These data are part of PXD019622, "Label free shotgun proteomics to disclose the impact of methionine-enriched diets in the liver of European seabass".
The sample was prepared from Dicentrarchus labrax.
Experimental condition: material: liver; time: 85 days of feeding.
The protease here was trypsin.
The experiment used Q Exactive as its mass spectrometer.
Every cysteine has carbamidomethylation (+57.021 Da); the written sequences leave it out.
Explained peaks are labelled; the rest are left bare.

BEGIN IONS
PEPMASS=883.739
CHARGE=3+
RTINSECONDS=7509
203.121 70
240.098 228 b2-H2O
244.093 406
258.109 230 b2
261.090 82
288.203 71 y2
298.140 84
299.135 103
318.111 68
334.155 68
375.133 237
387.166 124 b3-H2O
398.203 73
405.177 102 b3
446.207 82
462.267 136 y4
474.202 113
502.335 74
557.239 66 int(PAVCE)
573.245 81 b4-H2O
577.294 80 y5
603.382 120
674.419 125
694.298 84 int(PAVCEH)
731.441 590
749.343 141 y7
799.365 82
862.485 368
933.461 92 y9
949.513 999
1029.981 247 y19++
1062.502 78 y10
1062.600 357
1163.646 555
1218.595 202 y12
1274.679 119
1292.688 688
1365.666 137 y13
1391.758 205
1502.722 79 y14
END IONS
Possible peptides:
1. EQFWPAVCEHFGVEALGDDSSIR	99%
Molecular formula: C117H169N31O38S | Theoretical neutral mass: 2648.1966 Da | Intensity explained: 28% | Cleavages seen: 12 of 22 | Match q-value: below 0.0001 | Precursor neutral mass: 2648.195 Da | Order not fixed by the main ion series: E1-Q2, P5-E9, G12-V13, A15-L16, G17-D18, I22-R23